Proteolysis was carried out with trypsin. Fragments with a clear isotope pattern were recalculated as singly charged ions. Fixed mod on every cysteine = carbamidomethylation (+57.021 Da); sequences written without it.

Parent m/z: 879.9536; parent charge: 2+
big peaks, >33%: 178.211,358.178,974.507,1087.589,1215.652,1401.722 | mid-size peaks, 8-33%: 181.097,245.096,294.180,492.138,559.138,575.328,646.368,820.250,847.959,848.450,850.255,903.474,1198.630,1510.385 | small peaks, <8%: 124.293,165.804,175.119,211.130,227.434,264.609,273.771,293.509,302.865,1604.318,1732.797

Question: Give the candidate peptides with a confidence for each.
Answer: M[Oxidation]PLWQLAQEAGPFVR
ID confidence: very strong

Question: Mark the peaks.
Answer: y1 (175.119), b2-CH4SO (181.097), b2 (245.096), b3-CH4SO (294.180), b3 (358.178), y5 (575.328), y6 (646.368), precursor-CH4SO^2 (847.959), y8 (903.474), y9 (974.507), y10 (1087.589), y11-NH3 (1198.630), y11 (1215.652), y12 (1401.722)

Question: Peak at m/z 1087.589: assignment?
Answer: The annotation at m/z 1087.589 is y10, which stands for the last 10 residues (LAQEAGPFVR), charge 1+.